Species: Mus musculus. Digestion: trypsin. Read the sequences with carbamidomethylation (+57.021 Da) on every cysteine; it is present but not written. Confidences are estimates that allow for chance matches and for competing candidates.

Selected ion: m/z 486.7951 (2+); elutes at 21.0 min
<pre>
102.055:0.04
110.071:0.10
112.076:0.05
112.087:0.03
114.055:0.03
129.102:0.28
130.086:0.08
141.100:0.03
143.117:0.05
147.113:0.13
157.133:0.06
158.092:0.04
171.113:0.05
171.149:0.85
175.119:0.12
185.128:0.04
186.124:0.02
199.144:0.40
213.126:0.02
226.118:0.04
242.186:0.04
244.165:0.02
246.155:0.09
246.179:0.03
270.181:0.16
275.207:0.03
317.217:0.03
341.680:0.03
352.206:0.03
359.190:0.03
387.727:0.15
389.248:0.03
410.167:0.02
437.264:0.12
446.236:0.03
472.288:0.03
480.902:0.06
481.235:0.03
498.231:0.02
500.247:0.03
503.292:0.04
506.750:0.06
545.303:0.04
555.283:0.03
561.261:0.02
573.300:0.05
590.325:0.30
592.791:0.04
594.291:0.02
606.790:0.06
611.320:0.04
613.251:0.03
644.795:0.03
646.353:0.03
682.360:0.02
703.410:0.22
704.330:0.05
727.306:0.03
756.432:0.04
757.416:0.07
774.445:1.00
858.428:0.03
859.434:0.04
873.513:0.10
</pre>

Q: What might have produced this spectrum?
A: VVALSNNKK (almost certain)

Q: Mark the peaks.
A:
m/z 774.445: y7
m/z 171.149: a2
m/z 199.144: b2
m/z 590.325: y5
m/z 129.102: y1-H2O
m/z 703.410: y6
m/z 270.181: b3
m/z 387.727: y7²⁺
m/z 147.113: y1
m/z 437.264: y8²⁺
m/z 873.513: y8
m/z 130.086: y1-NH3
m/z 757.416: y7-NH3
m/z 157.133: int. AL-CO
m/z 573.300: y5-NH3
m/z 143.117: int. VA-CO
m/z 171.113: int. VA
m/z 503.292: y4
m/z 242.186: a3
m/z 185.128: int. AL
m/z 756.432: y7-H2O
m/z 389.248: y3
m/z 275.207: y2
m/z 352.206: y6²⁺

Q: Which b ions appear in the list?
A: b2 and b3.